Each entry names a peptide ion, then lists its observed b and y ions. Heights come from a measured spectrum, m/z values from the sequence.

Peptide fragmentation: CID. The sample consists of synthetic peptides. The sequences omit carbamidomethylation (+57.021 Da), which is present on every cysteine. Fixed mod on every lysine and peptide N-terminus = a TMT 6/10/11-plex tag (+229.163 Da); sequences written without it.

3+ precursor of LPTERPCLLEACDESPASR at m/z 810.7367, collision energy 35
343.254 22.0 <b1>
413.753 6.0 <b5++>
430.241 4.0 <y4>
440.307 1.0 <b2>
462.279 1.0 <b6++>
496.709 1.0 <y9++>
517.273 20.0 <y5>
541.355 2.0 <b3>
542.295 2.0 <b7++>
598.837 2.0 <b8++>
646.315 39.0 <y6>
655.379 5.0 <b9++>
670.397 6.0 <b4>
719.900 16.0 <b10++>
755.418 6.0 <b11++>
761.342 4.0 <y7>
826.498 2.0 <b5>
835.434 6.0 <b12++>
880.906 12.0 <y15++>
892.947 37.0 <b13++>
921.373 5.0 <y8>
957.469 25.0 <b14++>
992.410 17.0 <y9>
1000.985 18.0 <b15++>
1044.478 100.0 <y18++>
1049.511 1.0 <b16++>
1085.030 6.0 <b17++>
1121.453 5.0 <y10>
1128.546 6.0 <b18++>
1234.537 3.0 <y11>
1604.704 4.0 <y14>

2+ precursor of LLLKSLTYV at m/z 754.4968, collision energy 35
281.150 1.0 <y2>
343.254 12.0 <b1>
456.338 15.0 <b2>
463.844 19.0 <b4++>
507.360 22.0 <b5++>
563.902 51.0 <b6++>
569.422 9.0 <b3>
614.426 100.0 <b7++>
695.957 30.0 <b8++>
926.680 3.0 <b4>
939.571 13.0 <y6>
1013.712 2.0 <b5>
1052.655 14.0 <y7>
1126.796 3.0 <b6>
1165.739 15.0 <y8>
1227.844 2.0 <b7>

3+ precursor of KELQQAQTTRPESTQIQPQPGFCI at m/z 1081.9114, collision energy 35
593.275 24.0 <y5>
818.387 18.0 <y7>
821.986 8.0 <b10++>
935.033 3.0 <b12++>
946.445 3.0 <y8>
978.549 2.0 <b13++>
1029.073 3.0 <b14++>
1093.103 6.0 <b15++>
1149.645 29.0 <b16++>
1213.674 100.0 <b17++>
1262.200 2.0 <b18++>
1326.229 83.0 <b19++>
1476.801 7.0 <b22++>
1601.763 1.0 <y14>

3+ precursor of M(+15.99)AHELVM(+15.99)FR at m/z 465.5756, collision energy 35
293.154 64.3 <b3++>
322.187 14.3 <y2>
357.676 100.0 <b4++>
414.218 71.4 <b5++>
448.243 14.3 <b2>
469.223 7.1 <y3>
537.270 14.3 <b7++>
568.291 42.8 <y4>
585.302 21.4 <b3>
681.375 57.1 <y5>
810.418 35.7 <y6>

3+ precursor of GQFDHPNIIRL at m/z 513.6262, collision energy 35
288.203 6.0 <y2>
363.237 71.0 <y6++>
401.287 23.0 <y3>
407.706 82.0 <b5++>
415.250 6.0 <b2>
431.767 13.0 <y7++>
456.232 4.0 <b6++>
489.280 1.0 <y8++>
562.319 7.0 <b3>
569.796 12.0 <b8++>
626.844 8.0 <y10++>
628.414 27.0 <y5>
677.346 82.0 <b4>
725.467 100.0 <y6>
814.405 51.0 <b5>
862.526 2.0 <y7>

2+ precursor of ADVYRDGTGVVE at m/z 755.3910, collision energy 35
247.129 2.0 <y2>
301.207 3.0 <b1>
346.197 1.0 <y3>
403.219 1.0 <y4>
416.234 27.0 <b2>
475.251 100.0 <b6++>
503.761 1.0 <b7++>
515.303 9.0 <b3>
547.777 75.0 <y10++>
554.285 8.0 <b8++>
561.288 7.0 <y6>
582.796 10.0 <b9++>
632.330 32.0 <b10++>
676.315 4.0 <y7>
678.366 7.0 <b4>
681.864 73.0 <b11++>
832.416 2.0 <y8>
834.467 5.0 <b5>
949.494 22.0 <b6>
995.479 4.0 <y9>
1006.516 3.0 <b7>
1094.548 22.0 <y10>
1164.585 2.0 <b9>
1209.575 4.0 <y11>
1263.653 4.0 <b10>
1362.721 1.0 <b11>

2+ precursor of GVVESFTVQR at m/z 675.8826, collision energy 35
287.192 33.0 <b1>
303.178 6.0 <y2>
386.260 49.0 <b2>
402.246 8.0 <y3>
485.328 42.0 <b3>
503.294 11.0 <y4>
614.371 100.0 <b4>
650.362 13.0 <y5>
701.403 35.0 <b5>
737.394 91.0 <y6>
848.472 43.0 <b6>
866.437 53.0 <y7>
949.519 59.0 <b7>
965.505 86.0 <y8>
1048.588 34.0 <b8>
1064.573 22.0 <y9>
1176.646 49.0 <b9>

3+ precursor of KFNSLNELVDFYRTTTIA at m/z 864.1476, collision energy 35
294.218 1.0 <b1++>
367.752 1.0 <b2++>
424.773 6.0 <b3++>
468.289 12.0 <b4++>
524.831 13.0 <b5++>
581.853 42.0 <b6++>
587.428 4.0 <b1>
646.374 77.0 <b7++>
662.383 10.0 <y6>
702.916 58.0 <b8++>
714.872 4.0 <y12++>
734.497 6.0 <b2>
752.450 44.0 <b9++>
771.894 2.0 <y13++>
809.964 100.0 <b10++>
825.446 27.0 <y7>
828.436 78.0 <y14++>
848.539 4.0 <b3>
883.498 16.0 <b11++>
928.973 2.0 <y16++>
935.571 3.0 <b4>
965.030 4.0 <b12++>
972.515 41.0 <y8>
1043.080 3.0 <b13++>
1048.656 5.0 <b5>
1087.542 44.0 <y9>
1093.604 4.0 <b14++>
1144.128 12.0 <b15++>
1162.698 2.0 <b6>
1186.610 42.0 <y10>
1194.652 26.0 <b16++>
1251.194 1.0 <b17++>
1291.741 3.0 <b7>
1299.694 13.0 <y11>
1404.825 2.0 <b8>
1428.737 4.0 <y12>
1542.780 5.0 <y13>
1618.921 1.0 <b10>

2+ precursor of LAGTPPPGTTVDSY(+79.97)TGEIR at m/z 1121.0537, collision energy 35
343.254 9.0 <b1>
414.291 17.0 <b2>
471.313 19.0 <b3>
474.267 5.0 <y4>
572.361 91.0 <b4>
575.315 5.0 <y5>
661.287 1.0 <y11++>
669.413 3.0 <b5>
689.798 1.0 <y12++>
738.324 3.0 <y13++>
766.466 4.0 <b6>
786.851 9.0 <y14++>
818.344 6.0 <y6>
835.377 15.0 <y15++>
863.519 2.0 <b7>
885.901 1.0 <y16++>
905.376 95.0 <y7>
920.540 4.0 <b8>
949.930 2.0 <y18++>
1020.403 17.0 <y8>
1021.588 16.0 <b9>
1122.636 1.0 <b10>
1220.520 10.0 <y10>
1221.704 10.0 <b11>
1321.567 4.0 <y11>
1336.731 48.0 <b12>
1378.589 15.0 <y12>
1423.763 3.0 <b13>
1475.641 25.0 <y13>
1572.694 33.0 <y14>
1666.793 1.0 <b14>
1669.747 100.0 <y15>
1767.840 2.0 <b15>
1770.795 2.0 <y16>
1827.816 7.0 <y17>
1898.853 6.0 <y18>
1953.904 3.0 <b17>

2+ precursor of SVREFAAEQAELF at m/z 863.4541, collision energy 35
495.782 2.0 <b7++>
560.303 10.0 <b8++>
572.372 2.0 <b3>
607.309 1.0 <y5>
624.333 22.0 <b9++>
659.851 27.0 <b10++>
701.414 3.0 <b4>
724.373 100.0 <b11++>
780.915 79.0 <b12++>
848.483 3.0 <b5>
919.520 4.0 <b6>
990.557 5.0 <b7>
1119.600 8.0 <b8>
1247.658 3.0 <b9>
1318.695 4.0 <b10>
1447.738 5.0 <b11>

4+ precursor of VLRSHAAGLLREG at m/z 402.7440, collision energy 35
237.637 5.0 <y4++>
274.843 8.0 <b5+++>
294.179 6.0 <y5++>
298.522 40.0 <b6+++>
322.690 60.0 <y6++>
329.239 1.0 <b1>
341.208 26.0 <b8+++>
358.208 5.0 <y7++>
361.183 15.0 <y3>
378.903 9.0 <b9+++>
389.551 2.0 <y11+++>
393.727 4.0 <y8++>
411.761 80.0 <b5++>
447.280 54.0 <b6++>
468.631 5.0 <b11+++>
474.267 59.0 <y4>
482.798 16.0 <b7++>
511.309 100.0 <b8++>
567.851 34.0 <b9++>
587.351 8.0 <y5>
644.373 52.0 <y6>
715.410 5.0 <y7>

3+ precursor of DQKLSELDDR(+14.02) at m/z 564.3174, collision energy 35
189.135 13.0 <y1>
304.162 18.0 <y2>
345.197 9.0 <b1>
415.760 5.0 <b3++>
472.302 7.0 <b4++>
473.256 35.0 <b2>
515.818 5.0 <b5++>
532.273 4.0 <y4>
580.340 13.0 <b6++>
609.848 21.0 <y8++>
636.882 6.0 <b7++>
661.315 1.0 <y5>
673.878 16.0 <y9++>
694.395 75.0 <b8++>
748.347 2.0 <y6>
751.909 100.0 <b9++>
830.514 1.0 <b3>
861.431 1.0 <y7>
1159.672 1.0 <b6>
1218.689 2.0 <y8>
1346.748 1.0 <y9>